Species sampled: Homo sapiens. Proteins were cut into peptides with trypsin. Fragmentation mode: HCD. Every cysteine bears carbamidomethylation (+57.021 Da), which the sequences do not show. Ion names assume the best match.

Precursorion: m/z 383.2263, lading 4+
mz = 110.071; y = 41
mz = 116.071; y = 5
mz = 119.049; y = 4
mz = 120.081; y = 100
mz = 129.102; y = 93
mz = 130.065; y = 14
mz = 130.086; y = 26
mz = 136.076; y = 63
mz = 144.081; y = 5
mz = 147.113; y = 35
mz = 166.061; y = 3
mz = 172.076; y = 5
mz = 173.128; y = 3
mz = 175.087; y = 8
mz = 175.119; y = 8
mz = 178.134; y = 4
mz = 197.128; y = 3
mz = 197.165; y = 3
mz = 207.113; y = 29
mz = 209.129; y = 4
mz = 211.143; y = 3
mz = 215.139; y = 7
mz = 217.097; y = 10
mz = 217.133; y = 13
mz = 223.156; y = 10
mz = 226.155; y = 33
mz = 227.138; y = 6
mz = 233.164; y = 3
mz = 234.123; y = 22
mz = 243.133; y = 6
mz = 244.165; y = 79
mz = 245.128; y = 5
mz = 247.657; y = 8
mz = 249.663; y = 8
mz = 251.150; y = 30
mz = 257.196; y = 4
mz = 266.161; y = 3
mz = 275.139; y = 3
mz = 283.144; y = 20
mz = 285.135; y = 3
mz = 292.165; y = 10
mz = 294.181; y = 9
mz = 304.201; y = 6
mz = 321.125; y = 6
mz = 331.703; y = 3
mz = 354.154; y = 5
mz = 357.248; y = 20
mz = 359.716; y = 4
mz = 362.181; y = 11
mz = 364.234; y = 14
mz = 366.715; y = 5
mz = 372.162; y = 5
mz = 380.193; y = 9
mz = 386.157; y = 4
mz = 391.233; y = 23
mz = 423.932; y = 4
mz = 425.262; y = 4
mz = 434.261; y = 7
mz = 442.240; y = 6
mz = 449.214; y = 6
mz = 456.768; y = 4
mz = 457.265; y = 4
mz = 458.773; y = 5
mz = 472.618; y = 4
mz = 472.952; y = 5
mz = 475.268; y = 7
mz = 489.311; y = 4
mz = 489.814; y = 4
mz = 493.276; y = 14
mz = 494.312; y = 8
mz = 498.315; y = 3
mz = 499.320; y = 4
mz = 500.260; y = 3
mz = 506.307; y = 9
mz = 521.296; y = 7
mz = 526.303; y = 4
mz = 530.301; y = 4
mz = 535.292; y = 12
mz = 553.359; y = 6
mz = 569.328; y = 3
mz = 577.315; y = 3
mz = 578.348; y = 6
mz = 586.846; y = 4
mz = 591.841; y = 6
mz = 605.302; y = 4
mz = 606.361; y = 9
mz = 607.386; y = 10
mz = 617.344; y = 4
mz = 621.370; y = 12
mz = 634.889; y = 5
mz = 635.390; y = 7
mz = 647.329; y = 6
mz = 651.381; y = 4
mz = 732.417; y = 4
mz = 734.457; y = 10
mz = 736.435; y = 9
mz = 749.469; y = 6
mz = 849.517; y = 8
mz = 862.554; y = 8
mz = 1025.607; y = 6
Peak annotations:
- 110.07: imm H
- 120.08: imm F
- 129.10: y1-H2O
- 130.09: y1-NH3
- 136.08: imm Y
- 147.11: y1
- 211.14: int(LP)
- 215.14: int(LE-CO)
- 223.16: int(LH-CO)
- 226.16: y2-H2O
- 227.14: y2-NH3
- 234.12: a2
- 243.13: int(LE)
- 244.17: y2
- 247.66: y4²⁺
- 251.15: int(LH)
- 257.20: int(KK)
- 292.17: int(YK)
- 304.20: y5²⁺
- 357.25: y3
- 359.72: y6-H2O²⁺
- 362.18: int(ELH-H2O)
- 364.23: int(LHL)
- 380.19: int(ELH)
- 425.26: y7²⁺
- 472.62: y11³⁺
- 472.95: y11³⁺ 13C
- 489.31: y8²⁺
- 489.81: y8²⁺ 13C
- 493.28: int(LELH)
- 494.31: y4
- 499.32: int(KKLE)
- 553.36: y9²⁺
- 607.39: y5
- 634.89: y10²⁺
- 635.39: y10²⁺ 13C
- 736.44: y6
- 849.52: y7
Best candidate: NFYKKLELHLPK
How sure: very strong
Chemical formula: C74H116N18O17
Theoretical neutral mass: 1528.8766 Da
Backbone bonds with an ion: 11 of 11
From protein: Kallistatin (SERPINA4, P29622)
Species: Homo sapiens
Measured neutral mass: 1528.876 Da
Order taken from the database: none